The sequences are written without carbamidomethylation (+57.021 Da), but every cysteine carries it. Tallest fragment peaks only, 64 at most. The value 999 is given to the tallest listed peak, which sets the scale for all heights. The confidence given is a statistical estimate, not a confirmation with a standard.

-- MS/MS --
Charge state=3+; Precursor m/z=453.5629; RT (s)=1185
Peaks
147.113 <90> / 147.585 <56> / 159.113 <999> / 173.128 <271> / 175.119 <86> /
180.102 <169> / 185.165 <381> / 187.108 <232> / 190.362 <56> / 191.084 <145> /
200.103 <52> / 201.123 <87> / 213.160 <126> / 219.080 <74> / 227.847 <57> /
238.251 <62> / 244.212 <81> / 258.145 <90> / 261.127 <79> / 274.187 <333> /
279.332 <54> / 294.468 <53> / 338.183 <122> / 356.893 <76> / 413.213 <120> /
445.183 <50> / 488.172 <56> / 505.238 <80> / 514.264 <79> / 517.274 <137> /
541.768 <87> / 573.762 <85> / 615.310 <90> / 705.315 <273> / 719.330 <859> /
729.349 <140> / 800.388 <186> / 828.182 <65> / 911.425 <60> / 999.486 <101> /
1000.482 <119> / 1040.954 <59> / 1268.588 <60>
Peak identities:
ion	m/z
y1	147.113
y3	413.213
y4	514.264
y5	615.310
y6	729.349
y7	800.388
y9	999.486
y10 2+	573.762
b2	213.160
y2-H2O	258.145
y8-NH3	911.425
y10-CH4SO 2+	541.768
a2	185.165
y9 13C	1000.482
Proposed sequence: VLM[Oxidation]AQANTTHEK - confident
Molecular formula: C56H95N17O20S
Calculated monoisotopic mass: 1357.6660 Da
Mass error: +0.6 ppm
Share of listed intensity explained: 27%
Backbone bonds with an ion: 8 of 11
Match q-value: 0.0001
Species: Entamoeba histolytica
Order not fixed by the main ion series: V1-L2, A4-Q5, H10-E11

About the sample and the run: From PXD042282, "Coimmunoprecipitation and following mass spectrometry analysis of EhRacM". Biological source: Entamoeba histolytica HM-1:IMSS. Cleaved with trypsin. Acquisition was done on Orbitrap Fusion Lumos.